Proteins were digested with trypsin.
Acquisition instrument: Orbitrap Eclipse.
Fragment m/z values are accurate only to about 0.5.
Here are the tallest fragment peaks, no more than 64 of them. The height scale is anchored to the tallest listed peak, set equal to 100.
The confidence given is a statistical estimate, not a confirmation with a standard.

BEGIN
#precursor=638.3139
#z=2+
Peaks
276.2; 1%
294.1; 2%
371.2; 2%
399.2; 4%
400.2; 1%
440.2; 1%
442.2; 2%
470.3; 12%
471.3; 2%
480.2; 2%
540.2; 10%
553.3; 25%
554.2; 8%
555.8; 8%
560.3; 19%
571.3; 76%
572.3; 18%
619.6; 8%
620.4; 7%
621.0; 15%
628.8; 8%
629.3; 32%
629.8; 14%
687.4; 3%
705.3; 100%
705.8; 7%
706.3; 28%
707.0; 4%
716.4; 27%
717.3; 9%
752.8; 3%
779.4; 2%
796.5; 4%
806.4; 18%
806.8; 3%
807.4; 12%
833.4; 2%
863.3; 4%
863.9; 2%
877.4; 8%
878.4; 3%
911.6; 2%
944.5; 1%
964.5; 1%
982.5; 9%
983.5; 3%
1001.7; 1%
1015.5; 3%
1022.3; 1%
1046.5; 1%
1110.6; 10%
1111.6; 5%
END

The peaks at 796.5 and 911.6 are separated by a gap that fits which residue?
The gap amounts to 115.1; the matching residue is aspartate (D) at residue mass 115.0.

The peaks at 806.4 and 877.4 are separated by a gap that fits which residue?
Gap of 71.0 observed, consistent with residue mass 71.0 for alanine (A).

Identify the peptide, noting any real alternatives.
IEGVATPQDAQF - 0.99

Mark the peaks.
- y2-H2O, 276.2
- y2, 294.1
- a4, 371.2
- b4, 399.2
- b4 M+1, 400.2
- a5, 442.2
- b5, 470.3
- b5 M+1, 471.3
- y4, 480.2
- b6-H2O, 553.3
- b6-H2O M+1, 554.2
- b6, 571.3
- b6 M+1, 572.3
- precursor-H2O++, 629.3
- y6-H2O, 687.4
- y6, 705.3
- b8-NH3, 779.4
- b8, 796.5
- y7, 806.4
- y8, 877.4
- y8 M+1, 878.4
- b9, 911.6
- b10-H2O, 964.5
- b10, 982.5
- b10 M+1, 983.5
- y10-H2O, 1015.5
- b11, 1110.6
- b11 M+1, 1111.6

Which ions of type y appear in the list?
y2, y4, y6, y7 and y8.

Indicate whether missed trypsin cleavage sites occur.
Missed sites: 0.